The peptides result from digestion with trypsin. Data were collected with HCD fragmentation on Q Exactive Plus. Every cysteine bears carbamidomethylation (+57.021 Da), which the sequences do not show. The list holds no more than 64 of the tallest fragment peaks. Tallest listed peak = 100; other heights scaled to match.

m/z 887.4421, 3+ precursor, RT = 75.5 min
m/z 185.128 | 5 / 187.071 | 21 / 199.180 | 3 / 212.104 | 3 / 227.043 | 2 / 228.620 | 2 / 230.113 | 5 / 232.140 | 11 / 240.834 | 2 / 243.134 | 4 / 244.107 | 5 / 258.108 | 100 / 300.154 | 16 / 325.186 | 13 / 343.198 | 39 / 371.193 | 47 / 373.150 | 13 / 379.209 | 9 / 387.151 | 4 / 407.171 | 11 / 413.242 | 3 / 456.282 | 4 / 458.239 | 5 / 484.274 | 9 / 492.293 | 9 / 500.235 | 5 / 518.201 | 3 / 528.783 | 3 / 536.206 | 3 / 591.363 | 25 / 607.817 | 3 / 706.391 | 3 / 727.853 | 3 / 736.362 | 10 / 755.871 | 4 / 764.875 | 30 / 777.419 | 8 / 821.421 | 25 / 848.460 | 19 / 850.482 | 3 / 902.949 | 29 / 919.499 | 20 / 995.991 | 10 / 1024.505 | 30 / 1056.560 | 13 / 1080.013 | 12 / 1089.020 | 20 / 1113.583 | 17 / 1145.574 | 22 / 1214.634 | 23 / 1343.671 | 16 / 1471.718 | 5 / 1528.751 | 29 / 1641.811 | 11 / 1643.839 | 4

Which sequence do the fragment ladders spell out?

The precursor sits at m/z 887.4421 with charge 3+, so the neutral mass is 2659.304 Da.

For the y series, read from the C-terminus and start from water plus a proton (19.018):
y2 232.140: +213.122 = a gap (could be G + R, or N + V, in either order)
y3 379.209: +147.069 = F
y4 492.293: +113.084 = L/I
y5 591.363: +99.070 = V
y6 706.391: +115.028 = D
y7 777.419: +71.028 = A
y8 848.460: +71.041 = A
y9 919.499: +71.039 = A
y10 1056.560: +137.061 = H
y11 1113.583: +57.023 = G
y12 1214.634: +101.051 = T
y13 1343.671: +129.037 = E
y14 1471.718: +128.047 = Q
y15 1528.751: +57.033 = G
The gap from the last y ion to the whole peptide (MH+) is 1131.56, which corresponds to a gap of unknown composition

b series, reading in from the N-terminus, initial value a proton (1.007):
b 187.071: +186.064 = a gap (could be W, or A + D, or E + G, in either order)
b 258.108: +71.037 = A
b 371.193: +113.085 = L/I
b 484.274: +113.081 = L/I

The complement of y 1528.751 lies 648.29 from b 484.274: a gap of unknown composition

Together the steps give <186.064>ALL<648.29>GQETGHAAADVLF<213.122>, with each open stretch written as its mass. Any L could be I.

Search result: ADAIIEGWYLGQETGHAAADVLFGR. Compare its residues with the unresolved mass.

186.064 = AD (calculated 186.064)
648.29 = EGWYL (calculated 648.291)
213.122 = GR (calculated 213.123)
The peptide's calculated mass is 2659.303 Da.

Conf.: very high, 99%
Assignments:
185.128: internal-AI
187.071: b2
230.113: a3
232.140: y2
243.134: internal-IE
244.107: internal-GW
258.108: b3
300.154: internal-DAI
343.198: a4
371.193: b4
373.150: internal-EGW
379.209: y3
407.171: internal-GWY
413.242: internal-DAII
456.282: a5
484.274: b5
492.293: y4
528.783: y10^2
591.363: y5
607.817: y12^2
706.391: y6
727.853: y14-NH3^2
736.362: y14^2
755.871: y15-H2O^2
764.875: y15^2
777.419: y7
821.421: y16^2
848.460: y8
902.949: y17^2
919.499: y9
995.991: y18^2
1024.505: y19^2
1056.560: y10
1080.013: y20-H2O^2
1089.020: y20^2
1113.583: y11
1145.574: y21^2
1214.634: y12
1343.671: y13
1471.718: y14
1528.751: y15
1641.811: y16